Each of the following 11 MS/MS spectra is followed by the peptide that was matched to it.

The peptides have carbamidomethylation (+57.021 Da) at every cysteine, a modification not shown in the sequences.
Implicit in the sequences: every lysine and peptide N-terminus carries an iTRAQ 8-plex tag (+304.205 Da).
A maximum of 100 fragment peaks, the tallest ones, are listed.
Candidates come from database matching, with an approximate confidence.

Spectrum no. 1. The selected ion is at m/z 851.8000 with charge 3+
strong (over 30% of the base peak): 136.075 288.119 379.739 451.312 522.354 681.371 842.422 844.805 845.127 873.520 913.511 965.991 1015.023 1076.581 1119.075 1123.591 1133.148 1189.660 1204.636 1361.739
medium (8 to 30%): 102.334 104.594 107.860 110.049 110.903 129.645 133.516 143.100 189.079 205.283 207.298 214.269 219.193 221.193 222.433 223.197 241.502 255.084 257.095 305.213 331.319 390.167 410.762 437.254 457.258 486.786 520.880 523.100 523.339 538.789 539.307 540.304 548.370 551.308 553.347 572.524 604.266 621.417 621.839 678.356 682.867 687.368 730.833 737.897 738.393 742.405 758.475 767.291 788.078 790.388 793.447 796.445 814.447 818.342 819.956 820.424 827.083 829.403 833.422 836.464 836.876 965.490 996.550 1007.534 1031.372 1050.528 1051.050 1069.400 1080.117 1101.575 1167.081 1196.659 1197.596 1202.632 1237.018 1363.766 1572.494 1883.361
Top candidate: SFFQVYLPYEVDHVAK selected as M+3
Posterior probability: 0.99
Mods: only the fixed ones | Explained intensity: 43% | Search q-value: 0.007 | From protein: Uncharacterized protein (PTTT1_LOCUS14330, A0A8J9T2I3) | Residues: 316-331
Fragment annotation: immonium Y 136.075; whole tag 305.213; y4(2+) 379.739; PYE internal 390.167; y5(2+) 437.254; y1 451.312; y6(2+) 486.786; y2 522.354; b2 539.307; y7(2+) 551.308; y3 621.417; y9(2+) 681.371; y4 758.475; b4-H2O 796.445; b4 814.447; precursor-H2O(3+) 844.805; precursor-NH3(3+) 845.127; y5 873.520; b5 913.511; b13(2+) 965.490; b13(2+) iso1 965.991; b14(2+) 1015.023; b15(2+) 1050.528; b6 1076.581; b7 1189.660; y9 1361.739

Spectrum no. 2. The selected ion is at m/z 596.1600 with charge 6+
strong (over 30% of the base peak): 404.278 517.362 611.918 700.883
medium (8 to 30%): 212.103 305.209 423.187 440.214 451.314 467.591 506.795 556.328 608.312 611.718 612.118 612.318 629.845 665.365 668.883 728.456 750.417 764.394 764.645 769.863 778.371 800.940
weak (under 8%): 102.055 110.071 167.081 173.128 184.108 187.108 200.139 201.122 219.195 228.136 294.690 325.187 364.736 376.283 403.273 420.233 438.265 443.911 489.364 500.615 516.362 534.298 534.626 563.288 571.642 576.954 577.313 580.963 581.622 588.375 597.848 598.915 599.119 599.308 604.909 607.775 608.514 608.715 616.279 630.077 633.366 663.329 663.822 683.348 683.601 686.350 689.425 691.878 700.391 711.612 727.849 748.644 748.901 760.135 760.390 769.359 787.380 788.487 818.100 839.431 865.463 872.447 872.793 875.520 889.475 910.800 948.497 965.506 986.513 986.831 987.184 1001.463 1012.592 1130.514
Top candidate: VIPNLDVFRPADAEETVAAM(+15.99)VHSVTHK selected as M+1
Posterior probability: 0.98
Mods: oxidation on M20 | Explained intensity: 65% | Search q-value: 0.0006 | From protein: Transketolase (PTTT1_LOCUS46362, A0A8J9SVE5) | Residues: 505-531
Fragment annotation: immonium E 102.055; immonium H 110.071; TV-CO internal 173.128; PN-CO internal 184.108; SV internal 187.108; NL-CO internal 200.139; TV internal 201.122; PN internal 212.103; NL internal 228.136; y2(2+) 294.690; whole tag 305.209; IPN internal 325.187; a1 376.283; b1 404.278; y8(3+) 420.233; y5(2+) 438.265; PNLD internal 440.214; y9(3+) 443.911; y1 451.314; y10(3+) 467.591; a2 489.364; y11(3+) 500.615; y6(2+) 506.795; b2 517.362; y12(3+) 534.298; y7(2+) 556.328; y13(3+) 577.313; y2 588.375; y8-CH4SO(2+) 597.848; y8(2+) 629.845; y9-CH4SO(2+) 633.366; y9(2+) 665.365; y10-CH4SO(2+) 668.883; PNLDVF internal 686.350; y3 689.425; y10-H2O(2+) 691.878; y10(2+) 700.883; b4 728.456; y11(2+) 750.417; y4 788.487; y12(2+) 800.940; y20(3+) 839.431; y13(2+) 865.463; y21(3+) 872.447; y5 875.520; y22(3+) 910.800; y23(3+) 948.497; y15(2+) 965.506; y24(3+) 986.513; y6 1012.592

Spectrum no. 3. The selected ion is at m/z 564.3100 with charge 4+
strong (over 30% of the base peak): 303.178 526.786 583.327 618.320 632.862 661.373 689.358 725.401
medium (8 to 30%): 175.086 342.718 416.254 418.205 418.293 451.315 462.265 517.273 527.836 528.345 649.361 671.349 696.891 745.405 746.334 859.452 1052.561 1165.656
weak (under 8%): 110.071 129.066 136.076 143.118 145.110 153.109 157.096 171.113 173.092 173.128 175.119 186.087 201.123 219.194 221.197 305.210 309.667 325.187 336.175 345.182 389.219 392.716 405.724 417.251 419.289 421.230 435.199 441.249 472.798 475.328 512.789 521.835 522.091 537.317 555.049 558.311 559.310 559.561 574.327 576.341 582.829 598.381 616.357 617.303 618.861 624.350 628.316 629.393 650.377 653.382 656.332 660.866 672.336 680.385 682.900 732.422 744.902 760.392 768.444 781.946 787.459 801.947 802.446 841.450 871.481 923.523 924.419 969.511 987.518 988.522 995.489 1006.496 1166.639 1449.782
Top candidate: RDYAIELVGAGLATVDQR selected as M+3
Posterior probability: 0.99
Mods: only the fixed ones | Explained intensity: 74% | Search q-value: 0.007 | From protein: TNase-like domain-containing protein (PHATRDRAFT_50440, B7GE46) | Residues: 658-675
Fragment annotation: GA internal 129.066; immonium Y 136.076; GL-CO internal 143.118; VG internal 157.096; GL internal 171.113; AT internal 173.092; TV-CO internal 173.128; y1 175.119; GAG internal 186.087; TV internal 201.123; y2 303.178; whole tag 305.210; y5(2+) 309.667; y6-H2O(2+) 336.175; y6(2+) 345.182; y7-H2O(2+) 392.716; b4(2+) 405.724; y3 418.205; y8-H2O(2+) 421.230; b5(2+) 462.265; y4 517.273; b6(2+) 526.786; precursor-NH3(4+) 559.310; precursor-NH3(4+) iso1 559.561; b7-H2O(2+) 574.327; b2 576.341; b7(2+) 583.327; y5 618.320; b8-NH3(2+) 624.350; b8(2+) 632.862; b9(2+) 661.373; y6-H2O 671.349; y6-NH3 672.336; y6 689.358; b10(2+) 696.891; b11(2+) 725.401; b12(2+) 781.946; y7 802.446; y8-H2O 841.450; y8 859.452; b5 923.523; y10-H2O 969.511; y10 987.518; y10 iso1 988.522; b6 1052.561; b7 1165.656; b11 1449.782

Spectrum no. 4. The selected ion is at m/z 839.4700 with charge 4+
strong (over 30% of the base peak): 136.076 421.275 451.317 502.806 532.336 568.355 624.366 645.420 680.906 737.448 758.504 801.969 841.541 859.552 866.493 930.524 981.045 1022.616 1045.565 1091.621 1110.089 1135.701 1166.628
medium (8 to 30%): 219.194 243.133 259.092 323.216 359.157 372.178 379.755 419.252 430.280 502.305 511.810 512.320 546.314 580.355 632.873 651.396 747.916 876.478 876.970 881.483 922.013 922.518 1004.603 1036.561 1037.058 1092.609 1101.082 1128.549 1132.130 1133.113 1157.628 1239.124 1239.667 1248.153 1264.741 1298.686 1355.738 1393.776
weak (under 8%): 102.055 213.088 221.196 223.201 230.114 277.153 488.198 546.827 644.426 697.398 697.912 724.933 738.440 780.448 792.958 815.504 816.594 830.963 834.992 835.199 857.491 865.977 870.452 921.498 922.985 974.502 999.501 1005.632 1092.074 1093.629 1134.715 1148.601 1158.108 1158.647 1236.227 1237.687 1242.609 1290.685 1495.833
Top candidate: NLILTYIEETQEEILRPLTQ(+0.98)AEK selected as M+1
Posterior probability: 0.90
Mods: deamidation on Q20 | Explained intensity: 74% | From protein: ATP-dependent clp protease ATP-binding subunit (clpC, A0A6B9XNB8) | Residues: 136-158
Fragment annotation: immonium E 102.055; immonium Y 136.076; TQ internal 230.114; IE internal 243.133; EE internal 259.092; YI internal 277.153; ETQ internal 359.157; IEE internal 372.178; b1 419.252; y1 451.317; EETQ internal 488.198; EILR internal 512.320; b2 532.336; y7(2+) 546.314; y2 580.355; y8(2+) 624.366; b3 645.420; y3 651.396; y9(2+) 680.906; y10(2+) 737.448; b4 758.504; y4 780.448; y11-H2O(2+) 792.958; y11(2+) 801.969; b5-H2O 841.541; y12-H2O(2+) 857.491; b5 859.552; y12(2+) 866.493; y5 881.483; y13-NH3(2+) 922.013; y13-NH3(2+) iso1 922.518; y13(2+) 930.524; y14(2+) 981.045; b6-H2O 1004.603; b6 1022.616; y15-H2O(2+) 1036.561; y15-NH3(2+) 1037.058; y15(2+) 1045.565; y7 1091.621; y16-H2O(2+) 1101.082; y16(2+) 1110.089; b16(2+) 1132.130; b7 1135.701; y17-H2O(2+) 1157.628; y17-NH3(2+) 1158.108; y17(2+) 1166.628; y18(2+) 1248.153; b8 1264.741; y19(2+) 1298.686; b9 1393.776

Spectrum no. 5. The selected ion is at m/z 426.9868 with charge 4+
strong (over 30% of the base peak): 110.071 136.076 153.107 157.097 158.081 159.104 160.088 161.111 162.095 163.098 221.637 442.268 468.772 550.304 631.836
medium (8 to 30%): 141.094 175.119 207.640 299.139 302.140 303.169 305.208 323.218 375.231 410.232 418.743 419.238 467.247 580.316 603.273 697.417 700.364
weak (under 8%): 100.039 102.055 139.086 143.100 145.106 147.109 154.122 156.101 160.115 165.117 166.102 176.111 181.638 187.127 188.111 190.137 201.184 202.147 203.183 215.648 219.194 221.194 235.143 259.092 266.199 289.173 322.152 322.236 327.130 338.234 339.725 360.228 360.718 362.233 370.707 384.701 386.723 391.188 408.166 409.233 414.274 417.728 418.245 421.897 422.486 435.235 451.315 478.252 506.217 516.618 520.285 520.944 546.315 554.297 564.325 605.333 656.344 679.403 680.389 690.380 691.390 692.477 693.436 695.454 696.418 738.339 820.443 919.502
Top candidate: HYYVTRPGPGPR selected as M+1
Posterior probability: 0.98
Mods: only the fixed ones | Explained intensity: 36% | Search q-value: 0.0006 | From protein: Diphosphomevalonate decarboxylase (PTTT1_LOCUS6093, A0A8J9SP24) | Residues: 381-392
Fragment annotation: immonium H 110.071; immonium Y 136.076; y1 175.119; b1(2+) 221.637; b2(2+) 303.169; b3(2+) 384.701; y8-H2O(2+) 410.232; a1 414.274; y8(2+) 419.238; precursor-NH3(4+) 422.486; b1 442.268; y9(2+) 468.772; b10(3+) 478.252; YVTR internal 520.285; y10(2+) 550.304; b6-NH3(2+) 554.297; y6 580.316; b2 605.333; y11(2+) 631.836; y8-NH3 820.443; y9-NH3 919.502

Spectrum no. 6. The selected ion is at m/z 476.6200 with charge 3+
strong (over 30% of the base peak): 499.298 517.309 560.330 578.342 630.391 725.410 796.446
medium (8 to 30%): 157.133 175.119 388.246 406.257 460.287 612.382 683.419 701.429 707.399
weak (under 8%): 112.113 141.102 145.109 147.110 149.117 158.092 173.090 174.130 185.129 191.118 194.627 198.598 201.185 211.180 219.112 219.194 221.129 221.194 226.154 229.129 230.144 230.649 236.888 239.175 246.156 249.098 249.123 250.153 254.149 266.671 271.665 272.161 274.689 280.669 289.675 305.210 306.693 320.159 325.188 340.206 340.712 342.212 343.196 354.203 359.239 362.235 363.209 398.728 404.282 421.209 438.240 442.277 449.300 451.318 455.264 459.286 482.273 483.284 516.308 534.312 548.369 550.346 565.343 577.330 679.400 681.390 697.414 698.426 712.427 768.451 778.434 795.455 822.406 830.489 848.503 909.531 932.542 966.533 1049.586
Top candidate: TATFAIGTLAR selected as M+2
Posterior probability: 0.99
Mods: only the fixed ones | Explained intensity: 82% | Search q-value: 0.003 | From protein: RNA helicase (PTTT1_LOCUS44432, A0A8J9X627) | Residues: 3-13
Fragment annotation: AI-CO internal 157.133; y1-NH3 158.092; AT internal 173.090; y1 175.119; AI internal 185.129; FA-CO internal 191.118; FA internal 219.112; TF-CO internal 221.129; y2-NH3 229.129; y4(2+) 230.649; y2 246.156; TF internal 249.123; y5-H2O(2+) 250.153; IGT-H2O internal 254.149; IGT internal 272.161; whole tag 305.210; y6-H2O(2+) 306.693; ATF internal 320.159; y3-NH3 342.212; AIGT internal 343.196; y3 359.239; b1 406.257; y4-H2O 442.277; a2 449.300; b2-H2O 459.286; y4 460.287; y5-H2O 499.298; y5 517.309; a3 550.346; b3-H2O 560.330; b3 578.342; y6-H2O 612.382; y6 630.391; y7-H2O 683.419; a4 697.414; y7 701.429; b4-H2O 707.399; b4 725.410; a5 768.451; b5-H2O 778.434; b5 796.446; y8-H2O 830.489; y8 848.503; b6 909.531; b8-H2O 1049.586

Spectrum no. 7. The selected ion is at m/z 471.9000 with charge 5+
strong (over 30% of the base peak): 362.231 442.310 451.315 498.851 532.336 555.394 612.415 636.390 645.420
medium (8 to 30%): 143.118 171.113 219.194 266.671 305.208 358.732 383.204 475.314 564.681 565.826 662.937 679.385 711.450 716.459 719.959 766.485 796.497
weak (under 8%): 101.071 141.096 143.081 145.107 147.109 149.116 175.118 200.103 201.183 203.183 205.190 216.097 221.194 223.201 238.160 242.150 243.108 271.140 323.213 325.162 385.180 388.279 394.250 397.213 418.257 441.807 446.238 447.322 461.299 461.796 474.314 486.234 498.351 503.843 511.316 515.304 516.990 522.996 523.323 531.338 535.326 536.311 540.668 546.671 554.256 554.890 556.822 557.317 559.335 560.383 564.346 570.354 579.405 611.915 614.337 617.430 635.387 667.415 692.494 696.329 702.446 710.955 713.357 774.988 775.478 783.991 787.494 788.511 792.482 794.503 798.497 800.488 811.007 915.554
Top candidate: GLGLAAQNTNLLKK selected as M+2
Posterior probability: 0.99
Mods: only the fixed ones | Explained intensity: 63% | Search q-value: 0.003 | From protein: Large ribosomal subunit protein uL5c (rpl5, A0T0J1) | Residues: 57-70
Fragment annotation: immonium Q 101.071; AA internal 143.081; LG-CO internal 143.118; LG internal 171.113; AQ internal 200.103; NT internal 216.097; GLA internal 242.150; QN internal 243.108; AAQ internal 271.140; whole tag 305.208; b1 362.231; AAQN internal 385.180; y2(2+) 442.310; a2 447.322; y1 451.315; b2 475.314; y3(2+) 498.851; y8(3+) 522.996; b3 532.336; y9(3+) 546.671; y4(2+) 555.394; y10(3+) 570.354; y5(2+) 612.415; b4 645.420; y6(2+) 662.937; y7-H2O(2+) 710.955; y7-NH3(2+) 711.450; b5 716.459; y7(2+) 719.959; y8-H2O(2+) 774.988; y8-NH3(2+) 775.478; y8(2+) 783.991; b6 787.494; b7 915.554

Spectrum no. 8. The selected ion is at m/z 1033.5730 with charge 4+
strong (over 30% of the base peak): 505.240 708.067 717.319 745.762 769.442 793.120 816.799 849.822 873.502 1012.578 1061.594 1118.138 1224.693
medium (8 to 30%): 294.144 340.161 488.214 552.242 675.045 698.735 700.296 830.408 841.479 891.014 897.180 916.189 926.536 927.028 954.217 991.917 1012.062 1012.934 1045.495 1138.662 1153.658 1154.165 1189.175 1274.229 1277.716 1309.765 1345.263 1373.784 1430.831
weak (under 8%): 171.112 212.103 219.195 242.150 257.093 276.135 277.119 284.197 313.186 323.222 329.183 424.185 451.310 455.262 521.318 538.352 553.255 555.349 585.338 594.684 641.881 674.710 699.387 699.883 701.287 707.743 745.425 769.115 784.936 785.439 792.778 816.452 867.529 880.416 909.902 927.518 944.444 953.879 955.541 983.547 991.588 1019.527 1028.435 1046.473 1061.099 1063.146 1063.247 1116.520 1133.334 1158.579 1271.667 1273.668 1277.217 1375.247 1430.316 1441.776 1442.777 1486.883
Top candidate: SSEEKTQGLLVAGGGVLAAAVAAGIILTNLPDPNQF selected as M+1
Posterior probability: 0.95
Mods: only the fixed ones | Explained intensity: 45% | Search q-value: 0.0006 | From protein: Uncharacterized protein (PHATRDRAFT_49871, B7GC50) | Residues: 78-113
Fragment annotation: AAV internal 242.150; y2-H2O 276.135; y2-NH3 277.119; GLL internal 284.197; y2 294.144; AAAV internal 313.186; LTN internal 329.183; PNQ internal 340.161; y4-NH3 488.214; y4 505.240; PDPNQ internal 552.242; b5(2+) 585.338; b7(2+) 699.883; y6-NH3 700.296; y6 717.319; b9(2+) 784.936; b9(2+) iso1 785.439; y7 830.408; b10(2+) 841.479; b11(2+) 891.014; b12(2+) 926.536; y8 944.444; b14(2+) 983.547; b15(2+) 1012.062; y9 1045.495; b16(2+) 1061.594; b17(2+) 1118.138; b18(2+) 1153.658; b18(2+) iso1 1154.165; y10 1158.579; b19(2+) 1189.175; b20(2+) 1224.693; y11 1271.667; b21(2+) 1274.229; b22(2+) 1309.765; b23(2+) 1345.263; b24(2+) 1373.784; b25(2+) 1430.316; y13 1441.776; y13 iso1 1442.777; b26(2+) 1486.883

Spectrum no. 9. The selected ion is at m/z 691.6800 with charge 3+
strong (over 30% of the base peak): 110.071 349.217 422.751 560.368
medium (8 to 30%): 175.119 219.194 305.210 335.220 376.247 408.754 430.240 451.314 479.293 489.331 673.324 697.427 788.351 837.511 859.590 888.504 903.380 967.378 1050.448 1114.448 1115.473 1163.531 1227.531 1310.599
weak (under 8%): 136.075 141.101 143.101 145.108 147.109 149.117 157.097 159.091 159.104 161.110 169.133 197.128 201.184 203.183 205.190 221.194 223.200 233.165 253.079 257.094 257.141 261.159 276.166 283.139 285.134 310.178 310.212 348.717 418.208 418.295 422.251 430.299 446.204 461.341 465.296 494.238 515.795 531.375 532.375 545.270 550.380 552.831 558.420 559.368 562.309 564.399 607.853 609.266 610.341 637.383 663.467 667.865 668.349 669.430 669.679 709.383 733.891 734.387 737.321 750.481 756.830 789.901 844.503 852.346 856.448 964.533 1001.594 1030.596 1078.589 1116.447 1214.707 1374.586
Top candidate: ALAHFLFDDQDAM(+15.99)TR selected as M+2
Posterior probability: 0.99
Mods: oxidation on M13 | Explained intensity: 67% | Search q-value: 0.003 | From protein: Uncharacterized protein (PHATRDRAFT_26173, B7FUC8) | Residues: 472-486
Fragment annotation: immonium H 110.071; y1 175.119; FL-CO internal 233.165; HF-CO internal 257.141; FL internal 261.159; y2 276.166; HF internal 285.134; whole tag 305.210; b4(2+) 349.217; b1 376.247; b5(2+) 422.751; y4-CH4SO 430.240; a2 461.341; b6(2+) 479.293; b2 489.331; y4 494.238; a3 532.375; y5-CH4SO 545.270; b7(2+) 552.831; b3 560.368; y5 609.266; b8(2+) 610.341; b9(2+) 667.865; a4 669.430; precursor-CH4SO(3+) 669.679; y6-CH4SO 673.324; b4 697.427; y6 737.321; y7-CH4SO 788.351; b5 844.503; y7 852.346; y8-CH4SO 903.380; y8 967.378; y9-CH4SO 1050.448; y9 1114.448; y10-CH4SO 1163.531; y10 1227.531; y11-CH4SO 1310.599; y11 1374.586

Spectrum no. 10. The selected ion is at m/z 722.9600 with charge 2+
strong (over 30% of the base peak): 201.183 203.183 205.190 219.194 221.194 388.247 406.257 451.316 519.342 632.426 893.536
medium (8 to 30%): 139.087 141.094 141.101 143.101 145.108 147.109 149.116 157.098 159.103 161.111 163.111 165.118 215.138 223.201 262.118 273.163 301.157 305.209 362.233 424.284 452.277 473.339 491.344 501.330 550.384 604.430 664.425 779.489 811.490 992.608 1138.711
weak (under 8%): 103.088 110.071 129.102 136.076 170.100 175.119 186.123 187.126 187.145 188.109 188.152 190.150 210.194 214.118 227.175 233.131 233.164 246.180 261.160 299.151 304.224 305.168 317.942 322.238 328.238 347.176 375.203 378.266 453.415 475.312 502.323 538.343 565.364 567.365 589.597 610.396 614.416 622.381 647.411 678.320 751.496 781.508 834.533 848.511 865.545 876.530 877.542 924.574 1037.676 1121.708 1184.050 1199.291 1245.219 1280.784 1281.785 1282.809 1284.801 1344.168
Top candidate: TLLFNVK selected as M+2
Posterior probability: 0.99
Mods: only the fixed ones | Explained intensity: 34% | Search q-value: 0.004 | From protein: peptidylprolyl isomerase (PTTT1_LOCUS14884, A0A8J9S3Z4) | Residues: 138-144
Fragment annotation: whole tag 305.209; LFN internal 375.203; a1 378.266; b1 406.257; y1 451.316; a2 491.344; b2-H2O 501.330; b2 519.342; y2 550.384; a3 604.430; b3-H2O 614.416; b3 632.426; y3-NH3 647.411; y3 664.425; a4 751.496; b4 779.489; y4 811.490; a5 865.545; b5 893.536; y5 924.574; b6 992.608; y6 1037.676

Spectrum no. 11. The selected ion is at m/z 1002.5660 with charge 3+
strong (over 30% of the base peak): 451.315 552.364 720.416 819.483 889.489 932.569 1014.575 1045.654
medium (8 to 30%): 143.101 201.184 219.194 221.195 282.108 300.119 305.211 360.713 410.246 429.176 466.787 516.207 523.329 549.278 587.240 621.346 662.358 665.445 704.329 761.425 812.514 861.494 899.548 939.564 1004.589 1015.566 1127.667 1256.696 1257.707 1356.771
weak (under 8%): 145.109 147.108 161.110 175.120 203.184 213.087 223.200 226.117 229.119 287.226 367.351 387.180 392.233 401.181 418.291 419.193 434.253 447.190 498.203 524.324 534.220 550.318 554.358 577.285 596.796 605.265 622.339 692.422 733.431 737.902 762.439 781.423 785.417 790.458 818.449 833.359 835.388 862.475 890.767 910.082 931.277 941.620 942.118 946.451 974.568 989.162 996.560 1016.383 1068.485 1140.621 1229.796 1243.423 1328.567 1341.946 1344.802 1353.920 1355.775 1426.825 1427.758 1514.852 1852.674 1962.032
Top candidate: SSAAVVLLPDSFSAVEIDSFLTK selected as M+1
Posterior probability: 0.99
Mods: only the fixed ones | Explained intensity: 55% | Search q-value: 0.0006 | From protein: Conserved oligomeric Golgi complex subunit 7 (PHATRDRAFT_43693, B7FT53) | Residues: 590-612
Fragment annotation: PD internal 213.087; VE internal 229.119; PDS-H2O internal 282.108; PDS internal 300.119; whole tag 305.211; y1 451.315; PDSFS internal 534.220; b3 550.318; y2 552.364; b4 621.346; y3 665.445; a5 692.422; b5 720.416; y4 812.514; b6 819.483; y5 899.548; b7 932.569; precursor-NH3(3+) 996.560; y6 1014.575; b8 1045.654; y7 1127.667; y8 1256.696; y8 iso1 1257.707; y9 1355.775; y9 iso1 1356.771; y10 1426.825

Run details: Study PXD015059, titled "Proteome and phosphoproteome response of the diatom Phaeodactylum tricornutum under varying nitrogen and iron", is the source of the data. Organism(s): Phaeodactylum tricornutum. The diatom Phaeodactylum tricornutum was grown under varying iron levels over a diel cycle, or under short-term nitrogen changes with different nitrogen sources. The proteome and phosphoproteome were profiled with iTRAQ labelling to find phosphorylation changes tied to nutrient status. The peptides result from digestion with trypsin. The instrument was LTQ Orbitrap Velos.